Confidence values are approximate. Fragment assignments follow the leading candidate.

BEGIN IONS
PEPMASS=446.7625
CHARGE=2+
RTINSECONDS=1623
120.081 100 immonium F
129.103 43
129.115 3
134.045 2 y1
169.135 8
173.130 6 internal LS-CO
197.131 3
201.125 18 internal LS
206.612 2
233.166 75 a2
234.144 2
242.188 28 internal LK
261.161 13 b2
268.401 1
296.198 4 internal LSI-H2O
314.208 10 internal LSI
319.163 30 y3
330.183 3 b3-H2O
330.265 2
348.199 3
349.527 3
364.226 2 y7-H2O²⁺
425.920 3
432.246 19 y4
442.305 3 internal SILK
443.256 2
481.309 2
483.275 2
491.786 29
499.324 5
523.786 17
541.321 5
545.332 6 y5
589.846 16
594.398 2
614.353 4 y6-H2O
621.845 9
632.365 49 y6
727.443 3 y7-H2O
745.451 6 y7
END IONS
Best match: FLSILKGD
ID confidence: confident
Alternative assignments: -
Formula: C42H69N9O12
Calculated monoisotopic mass: 891.5066 Da
Bond coverage: 6 of 7
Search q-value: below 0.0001
Measured neutral mass: 891.510 Da
Residues whose order the peaks leave open: K6-G7

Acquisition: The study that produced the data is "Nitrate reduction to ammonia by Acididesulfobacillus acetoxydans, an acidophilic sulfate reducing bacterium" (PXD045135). Source organism: Acididesulfobacillus acetoxydans. Sample details: strain: DSM 29876; material: cells; medium: anoxic basal medium with glycerol and yeast extract; time: mid-exponential phase; treatment: sulfate as electron acceptor (20 mM sulfate). Protease: trypsin. Instrument: Orbitrap Exploris 480; fragmentation: HCD.